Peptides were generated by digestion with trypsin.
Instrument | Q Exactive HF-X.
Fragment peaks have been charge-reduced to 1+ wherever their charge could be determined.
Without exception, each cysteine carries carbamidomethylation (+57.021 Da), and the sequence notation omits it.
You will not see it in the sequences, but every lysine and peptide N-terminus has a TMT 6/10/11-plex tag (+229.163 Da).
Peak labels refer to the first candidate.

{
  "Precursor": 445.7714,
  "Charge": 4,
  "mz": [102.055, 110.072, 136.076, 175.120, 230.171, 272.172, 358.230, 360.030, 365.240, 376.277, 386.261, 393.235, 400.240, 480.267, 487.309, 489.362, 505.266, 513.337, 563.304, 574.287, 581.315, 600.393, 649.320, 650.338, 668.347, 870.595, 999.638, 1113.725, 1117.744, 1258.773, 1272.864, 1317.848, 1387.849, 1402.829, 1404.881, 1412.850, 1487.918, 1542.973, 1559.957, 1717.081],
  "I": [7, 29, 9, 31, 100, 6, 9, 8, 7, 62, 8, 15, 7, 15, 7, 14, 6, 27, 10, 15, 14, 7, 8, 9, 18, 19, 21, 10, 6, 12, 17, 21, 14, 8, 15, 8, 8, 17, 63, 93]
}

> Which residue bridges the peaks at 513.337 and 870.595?
The residue matching the gap of 357.258 is lysine (K) with a TMT 6/10/11-plex tag, residue mass 357.258.

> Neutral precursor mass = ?
1779.056 Da, the result of (m/z minus 1.00728) times 4.

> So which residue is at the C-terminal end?
Lysine, K.

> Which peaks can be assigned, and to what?
y1 +K at 376.28 | y2 +H at 513.34 | y3 +K at 870.60 | y4 +E at 999.64 | b1 +Y at 393.24 | b2 +S at 480.27 | b3 +T at 581.32 | b4 +S at 668.35 | b3-H2O at 563.30 | b4-H2O at 650.34 | a1 at 365.24 | int(LEK) at 600.39 | immonium E at 102.06 | immonium H at 110.07 | immonium Y at 136.08 | cleaved tag at 230.17

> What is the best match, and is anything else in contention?
YSTSLEKHK
Est. probability: 0.99

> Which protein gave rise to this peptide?
Spliceosome associated factor 3, U4/U6 recycling protein (SART3, Q15020), residues 794 to 802.

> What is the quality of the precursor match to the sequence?
Expected m/z 445.7698; deviation +3.7 ppm.

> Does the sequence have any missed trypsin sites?
1 (after K7).